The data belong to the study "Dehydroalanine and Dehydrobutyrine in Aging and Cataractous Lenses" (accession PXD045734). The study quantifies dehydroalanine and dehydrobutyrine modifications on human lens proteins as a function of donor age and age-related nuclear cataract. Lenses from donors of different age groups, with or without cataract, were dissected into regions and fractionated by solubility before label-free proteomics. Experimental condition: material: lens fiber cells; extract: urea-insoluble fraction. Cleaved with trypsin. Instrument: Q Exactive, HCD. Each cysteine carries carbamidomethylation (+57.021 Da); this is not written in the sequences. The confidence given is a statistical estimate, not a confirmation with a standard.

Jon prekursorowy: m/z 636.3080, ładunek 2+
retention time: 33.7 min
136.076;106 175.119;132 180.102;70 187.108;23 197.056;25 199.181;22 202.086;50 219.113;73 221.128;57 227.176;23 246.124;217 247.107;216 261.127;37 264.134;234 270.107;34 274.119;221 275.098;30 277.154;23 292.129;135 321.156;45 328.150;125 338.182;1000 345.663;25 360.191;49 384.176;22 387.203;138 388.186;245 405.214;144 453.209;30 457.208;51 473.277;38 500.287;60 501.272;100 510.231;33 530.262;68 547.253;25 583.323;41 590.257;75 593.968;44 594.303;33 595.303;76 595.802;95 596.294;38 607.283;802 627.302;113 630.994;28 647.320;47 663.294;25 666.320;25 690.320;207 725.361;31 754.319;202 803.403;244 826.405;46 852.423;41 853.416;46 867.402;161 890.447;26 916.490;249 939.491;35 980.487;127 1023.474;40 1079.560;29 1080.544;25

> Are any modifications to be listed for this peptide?
Yes. To report: oxidation on M5.

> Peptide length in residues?
A total of 10 residues.

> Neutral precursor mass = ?
It is 1270.601 Da, since (m/z − 1.00728) × 2 gives that value.

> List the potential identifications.
QYLLM(+15.99)PGDYR [near certain]

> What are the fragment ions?
136.076: Y immonium, 175.119: y1, 199.181: LL-CO internal, 227.176: LL internal, 261.127: LM(+15.99) internal, 264.134: a2, 270.107: PGD internal, 274.119: b2-H2O, 277.154: YL internal, 292.129: b2, 321.156: y2-NH3, 338.182: y2, 387.203: b3-H2O, 388.186: b3-NH3, 405.214: b3, 453.209: y3, 500.287: b4-H2O, 501.272: b4-NH3, 510.231: y4, 590.257: y5-NH3, 607.283: y5, 627.302: precursor-H2O++, 647.320: b5-H2O, 690.320: y6-CH4SO, 754.319: y6, 803.403: y7-CH4SO, 867.402: y7, 916.490: y8-CH4SO, 980.487: y8